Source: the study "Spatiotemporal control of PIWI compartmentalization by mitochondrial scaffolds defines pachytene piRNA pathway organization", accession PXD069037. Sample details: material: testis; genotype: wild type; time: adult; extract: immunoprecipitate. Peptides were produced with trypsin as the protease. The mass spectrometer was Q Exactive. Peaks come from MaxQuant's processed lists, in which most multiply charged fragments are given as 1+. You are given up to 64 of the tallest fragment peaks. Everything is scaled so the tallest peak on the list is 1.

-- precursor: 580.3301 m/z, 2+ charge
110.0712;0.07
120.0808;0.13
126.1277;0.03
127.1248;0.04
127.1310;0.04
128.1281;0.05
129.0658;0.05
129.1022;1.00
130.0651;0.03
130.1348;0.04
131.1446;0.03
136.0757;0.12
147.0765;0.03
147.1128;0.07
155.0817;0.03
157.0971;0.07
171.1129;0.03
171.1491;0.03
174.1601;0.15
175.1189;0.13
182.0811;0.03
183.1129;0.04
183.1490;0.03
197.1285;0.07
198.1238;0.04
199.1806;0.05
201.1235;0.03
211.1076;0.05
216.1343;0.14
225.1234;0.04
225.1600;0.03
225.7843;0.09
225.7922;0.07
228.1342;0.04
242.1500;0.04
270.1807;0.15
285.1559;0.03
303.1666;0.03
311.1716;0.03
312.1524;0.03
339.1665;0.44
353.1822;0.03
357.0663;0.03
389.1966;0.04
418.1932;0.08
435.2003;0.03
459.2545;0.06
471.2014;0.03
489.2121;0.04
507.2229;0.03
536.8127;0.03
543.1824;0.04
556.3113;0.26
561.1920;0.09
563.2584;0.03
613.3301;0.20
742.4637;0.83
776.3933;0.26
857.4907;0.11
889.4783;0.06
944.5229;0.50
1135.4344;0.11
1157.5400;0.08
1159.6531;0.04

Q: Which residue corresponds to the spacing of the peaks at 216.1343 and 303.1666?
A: Taking the difference yields 87.0323, in agreement with serine (S), residue mass 87.0320.

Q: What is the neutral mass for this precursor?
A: 1158.646 Da = 2 × (m/z − 1.00728).

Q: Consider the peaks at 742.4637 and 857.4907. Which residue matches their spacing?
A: Taking the difference yields 115.0270, in agreement with aspartate (D), residue mass 115.0269.

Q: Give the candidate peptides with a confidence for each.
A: SKSDPIMLLR, near certain, 99%

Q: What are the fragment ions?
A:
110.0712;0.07 [?]
120.0808;0.13 [?]
126.1277;0.03 [?]
127.1248;0.04 [?]
127.1310;0.04 [?]
128.1281;0.05 [?]
129.0658;0.05 [?]
129.1022;1.00 [?]
130.0651;0.03 [?]
130.1348;0.04 [?]
131.1446;0.03 [?]
136.0757;0.12 [?]
147.0765;0.03 [?]
147.1128;0.07 [?]
155.0817;0.03 [?]
157.0971;0.07 [?]
171.1129;0.03 [?]
171.1491;0.03 [?]
174.1601;0.15 [?]
175.1189;0.13 [y1+]
182.0811;0.03 [?]
183.1129;0.04 [?]
183.1490;0.03 [?]
197.1285;0.07 [?]
198.1238;0.04 [b2-H2O+]
199.1806;0.05 [?]
201.1235;0.03 [?]
211.1076;0.05 [?]
216.1343;0.14 [b2+]
225.1234;0.04 [?]
225.1600;0.03 [?]
225.7843;0.09 [?]
225.7922;0.07 [?]
228.1342;0.04 [?]
242.1500;0.04 [?]
270.1807;0.15 [?]
285.1559;0.03 [b3-H2O+]
303.1666;0.03 [b3+]
311.1716;0.03 [?]
312.1524;0.03 [?]
339.1665;0.44 [?]
353.1822;0.03 [?]
357.0663;0.03 [?]
389.1966;0.04 [?]
418.1932;0.08 [b4+]
435.2003;0.03 [?]
459.2545;0.06 [?]
471.2014;0.03 [?]
489.2121;0.04 [?]
507.2229;0.03 [?]
536.8127;0.03 [y9++]
543.1824;0.04 [?]
556.3113;0.26 [?]
561.1920;0.09 [?]
563.2584;0.03 [?]
613.3301;0.20 [?]
742.4637;0.83 [y6+]
776.3933;0.26 [?]
857.4907;0.11 [y7+]
889.4783;0.06 [?]
944.5229;0.50 [y8+]
1135.4344;0.11 [?]
1157.5400;0.08 [?]
1159.6531;0.04 [precursor+]

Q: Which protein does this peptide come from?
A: Pyruvate dehydrogenase E1 component subunit alpha, testis-specific form, mitochondrial (Pdha2, P35487), residues 313 to 322.

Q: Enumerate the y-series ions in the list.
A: y1, y6, y7, y8 and y9.